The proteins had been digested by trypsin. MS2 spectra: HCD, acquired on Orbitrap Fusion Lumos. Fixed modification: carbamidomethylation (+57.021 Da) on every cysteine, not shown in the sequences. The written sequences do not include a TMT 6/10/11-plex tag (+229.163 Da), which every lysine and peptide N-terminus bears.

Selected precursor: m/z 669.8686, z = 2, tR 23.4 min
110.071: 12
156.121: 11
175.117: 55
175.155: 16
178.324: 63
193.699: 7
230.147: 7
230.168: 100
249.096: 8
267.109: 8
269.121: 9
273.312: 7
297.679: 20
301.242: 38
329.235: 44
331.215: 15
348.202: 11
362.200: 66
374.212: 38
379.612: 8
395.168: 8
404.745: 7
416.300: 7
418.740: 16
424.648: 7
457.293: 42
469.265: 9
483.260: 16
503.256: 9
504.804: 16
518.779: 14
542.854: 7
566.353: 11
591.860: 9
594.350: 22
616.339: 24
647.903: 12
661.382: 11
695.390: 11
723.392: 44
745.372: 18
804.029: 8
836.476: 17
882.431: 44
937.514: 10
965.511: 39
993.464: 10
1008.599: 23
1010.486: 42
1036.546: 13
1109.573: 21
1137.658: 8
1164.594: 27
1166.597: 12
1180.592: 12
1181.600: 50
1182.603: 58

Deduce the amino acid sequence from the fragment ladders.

Precursor record: m/z 669.8686 | charge 2+ | neutral mass 1337.723 Da.

Start at 19.018 (water plus a proton) and follow the y series from the C-terminus:
y1 175.117: +156.099 = R
y3 374.212: +199.095 = possibly A + Q (order not shown)
y4 503.256: +129.044 = E
y5 616.339: +113.083 = L/I
y6 745.372: +129.033 = E
y7 882.431: +137.059 = H
y8 1010.486: +128.055 = Q
Step from the final y ion to the whole peptide (MH+): 328.24 = V with the terminal +229.16

Series: b; read from: N-terminus; start: a proton (1.007):
b1 329.235: +328.228 = V with the terminal +229.16
b2 457.293: +128.058 = Q
b3 594.350: +137.057 = H
b4 723.392: +129.042 = E
b5 836.476: +113.084 = L/I
b6 965.511: +129.035 = E
b7 1036.546: +71.035 = A
b8 1164.594: +128.048 = Q
Remainder from the last b ion to MH+ minus water: 156.13 = R

The peptide that matches is VQHELEAQR, with a calculated mass of 1337.725 Da. These steps cannot tell L from I.

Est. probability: 99%
Identified fragments:
110.07,Imm-H
175.12,y1
230.17,tag ion
301.24,a1
329.24,b1
362.20,b4^2
374.21,y3
418.74,b5^2
457.29,b2
483.26,b6^2
503.26,y4
518.78,b7^2
566.35,a3
594.35,b3
616.34,y5
723.39,b4
745.37,y6
836.48,b5
882.43,y7
965.51,b6
993.46,y8-NH3
1010.49,y8
1036.55,b7
1164.59,b8